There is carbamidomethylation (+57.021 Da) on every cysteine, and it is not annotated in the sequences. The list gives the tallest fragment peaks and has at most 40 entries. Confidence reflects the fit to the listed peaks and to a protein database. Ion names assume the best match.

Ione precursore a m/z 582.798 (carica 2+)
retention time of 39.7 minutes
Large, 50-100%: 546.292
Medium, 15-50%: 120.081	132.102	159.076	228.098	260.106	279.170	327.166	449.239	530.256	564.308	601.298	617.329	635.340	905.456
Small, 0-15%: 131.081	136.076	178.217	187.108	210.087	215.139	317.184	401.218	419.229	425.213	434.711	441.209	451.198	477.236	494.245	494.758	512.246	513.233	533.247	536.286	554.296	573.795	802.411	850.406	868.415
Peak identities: y1 132.10, y2 279.17, y5 564.31, y6 635.34, b2 159.08, b6 530.26, b7 601.30, y4-H2O 449.24, y5-H2O 546.29, y6-H2O 617.33, y8-H2O 802.41, b3-H2O 228.10, b4-H2O 327.17, b5-H2O 441.21, b6-H2O 512.25, b6-NH3 513.23, b10-H2O 868.42, a2 131.08, parent-H2O 2+ 573.80, internal SV 187.11, immonium F 120.08
Rank 1: ASSVNAAPTSFL
How sure: probable
Mods: none; Formula: C51H81N13O18; Share of listed intensity explained: 71%; Cleavages seen: 5 of 11; Stretches of unproven order: A1-S2, S3-A6, P8-S10

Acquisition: Sample conditions: run type: standard. Fragmentation technique: HCD. The peptides are synthetic standards.